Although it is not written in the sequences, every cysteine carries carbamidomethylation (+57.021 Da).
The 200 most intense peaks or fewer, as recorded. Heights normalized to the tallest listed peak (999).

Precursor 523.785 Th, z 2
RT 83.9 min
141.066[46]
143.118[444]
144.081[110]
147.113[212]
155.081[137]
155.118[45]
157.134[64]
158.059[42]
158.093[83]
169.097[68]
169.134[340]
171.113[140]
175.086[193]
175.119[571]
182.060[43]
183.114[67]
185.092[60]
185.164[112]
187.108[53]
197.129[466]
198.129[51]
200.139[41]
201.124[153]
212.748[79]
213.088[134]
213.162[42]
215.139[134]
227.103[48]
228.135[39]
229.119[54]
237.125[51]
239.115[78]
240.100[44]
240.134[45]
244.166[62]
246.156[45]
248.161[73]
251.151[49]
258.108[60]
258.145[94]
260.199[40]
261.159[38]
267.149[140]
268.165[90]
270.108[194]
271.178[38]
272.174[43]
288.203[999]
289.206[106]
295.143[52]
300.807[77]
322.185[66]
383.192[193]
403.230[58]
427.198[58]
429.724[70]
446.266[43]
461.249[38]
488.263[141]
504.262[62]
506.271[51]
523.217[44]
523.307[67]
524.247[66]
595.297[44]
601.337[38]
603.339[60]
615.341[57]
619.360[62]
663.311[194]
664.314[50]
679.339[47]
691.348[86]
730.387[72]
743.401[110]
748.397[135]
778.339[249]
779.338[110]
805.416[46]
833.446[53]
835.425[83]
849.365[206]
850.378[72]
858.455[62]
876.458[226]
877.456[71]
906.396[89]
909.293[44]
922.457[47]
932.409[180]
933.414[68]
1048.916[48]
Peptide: AVQELW[+31.9898]LR
Confidence: 0.90
Formula: C47H75N13O14; Theoretical neutral mass: 1045.5556 Da; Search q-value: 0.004; Protein match: Enoyl-CoA delta isomerase 1, mitochondrial (Eci1, P23965); Location: 114-121; Residues the ladder does not order: none
Identified fragments: 175.12 = y1 | 288.20 = y2 | 506.27 = y3 | 619.36 = y4 | 748.40 = y5 | 876.46 = y6 | 488.26 = y7²⁺ | 171.11 = b2 | 158.09 = y1-NH3 | 730.39 = y5-H2O | 429.72 = y6-H2O²⁺ | 143.12 = a2 | 271.18 = a3 | 289.21 = y2 M+1 | 877.46 = y6 M+1

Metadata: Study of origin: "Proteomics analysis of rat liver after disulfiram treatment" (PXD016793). The sample was obtained from Rattus norvegicus. Sample details: strain: Sprague-Dawley; material: liver; treatment: disulfiram; dose: 100 mg/kg body weight; medium: standard diet; time: 12 weeks. Protease used: trypsin. Note that the data were acquired on Q Exactive with HCD fragmentation.